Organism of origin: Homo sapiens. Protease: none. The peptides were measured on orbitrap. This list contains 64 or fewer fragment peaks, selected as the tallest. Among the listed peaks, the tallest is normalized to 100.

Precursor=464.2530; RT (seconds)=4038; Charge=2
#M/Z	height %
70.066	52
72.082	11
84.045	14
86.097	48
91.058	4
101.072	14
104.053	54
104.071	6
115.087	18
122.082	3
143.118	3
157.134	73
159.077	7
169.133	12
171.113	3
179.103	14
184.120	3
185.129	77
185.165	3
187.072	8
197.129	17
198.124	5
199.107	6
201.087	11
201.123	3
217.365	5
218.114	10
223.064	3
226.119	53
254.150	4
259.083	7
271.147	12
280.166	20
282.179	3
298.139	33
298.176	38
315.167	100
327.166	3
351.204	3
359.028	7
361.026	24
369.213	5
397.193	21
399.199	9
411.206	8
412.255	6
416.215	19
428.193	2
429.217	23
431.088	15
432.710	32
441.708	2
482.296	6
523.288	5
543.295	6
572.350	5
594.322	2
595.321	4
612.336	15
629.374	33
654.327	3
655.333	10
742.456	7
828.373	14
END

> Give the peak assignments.
218.114 → y2 +QA
315.167 → y3 +P
416.215 → y4 +T
612.336 → y6 +PV
185.129 → b2 +AL
201.087 → y2-NH3
298.139 → y3-NH3
594.322 → y6-H2O
157.134 → a2
169.133 → internal-PV-CO
171.113 → internal-TP-CO
197.129 → internal-PV
198.124 → internal-PQ-CO
199.107 → internal-TP
201.123 → internal-VT
226.119 → internal-PQ
280.166 → internal-PVT-H2O
298.176 → internal-PVT
327.166 → internal-TPQ
429.217 → internal-MPVT
523.288 → internal-PVTPQ
70.066 → imm. P
72.082 → imm. V
84.045 → imm. Q-NH3
86.097 → imm. L/I
101.072 → imm. Q
104.053 → imm. M

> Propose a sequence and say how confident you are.
ALMPVTPQA, 95%